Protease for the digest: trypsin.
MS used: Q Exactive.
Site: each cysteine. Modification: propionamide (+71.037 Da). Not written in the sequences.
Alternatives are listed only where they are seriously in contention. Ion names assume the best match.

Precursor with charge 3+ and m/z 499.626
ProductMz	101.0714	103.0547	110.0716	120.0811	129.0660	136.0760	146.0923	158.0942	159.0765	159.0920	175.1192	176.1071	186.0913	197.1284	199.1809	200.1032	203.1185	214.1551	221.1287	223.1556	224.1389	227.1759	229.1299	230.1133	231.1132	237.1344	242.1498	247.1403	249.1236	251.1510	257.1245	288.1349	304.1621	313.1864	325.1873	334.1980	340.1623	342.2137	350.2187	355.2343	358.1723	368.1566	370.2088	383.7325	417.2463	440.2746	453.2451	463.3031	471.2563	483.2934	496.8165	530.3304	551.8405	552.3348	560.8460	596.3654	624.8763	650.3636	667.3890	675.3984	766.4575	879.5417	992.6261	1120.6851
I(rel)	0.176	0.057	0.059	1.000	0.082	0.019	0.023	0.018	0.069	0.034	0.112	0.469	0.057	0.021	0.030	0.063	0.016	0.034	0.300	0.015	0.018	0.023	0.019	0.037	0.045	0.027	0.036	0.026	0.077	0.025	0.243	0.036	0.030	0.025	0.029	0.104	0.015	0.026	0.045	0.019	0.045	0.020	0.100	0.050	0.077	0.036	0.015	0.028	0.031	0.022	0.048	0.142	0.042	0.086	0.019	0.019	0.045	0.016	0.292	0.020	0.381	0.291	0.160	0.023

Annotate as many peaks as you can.
101.0714 [imm(Q)]; 110.0716 [imm(H)]; 120.0811 [imm(F)]; 129.0660 [internal-GA]; 158.0942 [y1-NH3]; 159.0765 [internal-TG]; 175.1192 [y1]; 199.1809 [internal-LI-CO]; 200.1032 [internal-AQ]; 214.1551 [internal-QL-CO]; 221.1287 [a2]; 223.1556 [internal-HL-CO]; 227.1759 [internal-LI]; 230.1133 [internal-TGA]; 231.1132 [b2-H2O]; 237.1344 [internal-VH]; 242.1498 [internal-QL]; 249.1236 [b2]; 251.1510 [internal-HL]; 257.1245 [internal-GAQ]; 288.1349 [b3-H2O]; 304.1621 [y2]; 313.1864 [internal-AQL]; 334.1980 [y5^2+]; 350.2187 [internal-IVH]; 355.2343 [internal-QLI]; 358.1723 [internal-TGAQ]; 370.2088 [internal-GAQL]; 383.7325 [y6^2+]; 417.2463 [y3]; 440.2746 [y7^2+]; 463.3031 [internal-LIVH]; 496.8165 [y8^2+]; 530.3304 [y4]; 551.8405 [y9-H2O^2+]; 552.3348 [y9-NH3^2+]; 560.8460 [y9^2+]; 596.3654 [y10^2+]; 624.8763 [y11^2+]; 650.3636 [y5-NH3]; 667.3890 [y5]; 675.3984 [y12^2+]; 766.4575 [y6]; 879.5417 [y7]; 992.6261 [y8]; 1120.6851 [y9]

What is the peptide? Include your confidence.
FTGAQLIVHLLER
Estimated confidence: confident, 99%

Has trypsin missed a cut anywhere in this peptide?
No.